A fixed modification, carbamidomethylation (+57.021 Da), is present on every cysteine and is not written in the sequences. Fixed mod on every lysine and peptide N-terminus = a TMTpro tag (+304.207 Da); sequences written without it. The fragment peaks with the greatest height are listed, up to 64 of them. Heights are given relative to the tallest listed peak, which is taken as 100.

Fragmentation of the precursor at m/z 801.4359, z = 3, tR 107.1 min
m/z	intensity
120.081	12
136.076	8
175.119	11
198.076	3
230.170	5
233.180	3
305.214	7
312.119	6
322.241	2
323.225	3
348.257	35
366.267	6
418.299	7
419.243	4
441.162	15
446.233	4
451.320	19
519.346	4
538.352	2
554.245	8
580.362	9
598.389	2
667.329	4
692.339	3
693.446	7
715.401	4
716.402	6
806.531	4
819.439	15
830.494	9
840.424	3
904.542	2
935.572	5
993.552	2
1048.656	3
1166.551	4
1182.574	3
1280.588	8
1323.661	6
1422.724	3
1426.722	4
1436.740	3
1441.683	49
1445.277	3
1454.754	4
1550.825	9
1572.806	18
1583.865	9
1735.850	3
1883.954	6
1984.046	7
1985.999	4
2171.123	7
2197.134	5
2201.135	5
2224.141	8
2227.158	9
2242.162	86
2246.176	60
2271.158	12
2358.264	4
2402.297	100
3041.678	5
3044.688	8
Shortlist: no confident match
Neutral mass: 2401.286 Da

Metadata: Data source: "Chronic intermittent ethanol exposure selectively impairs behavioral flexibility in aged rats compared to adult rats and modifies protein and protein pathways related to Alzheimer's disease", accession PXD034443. Organism(s): Rattus norvegicus. Sample details: material: hippocampus; time: aged (70 weeks old at start); tmt mix: ethanol gavage and water gavage rats; fraction: 16. The protein sample was treated with trypsin for digestion. Note that the instrument was Q Exactive HF.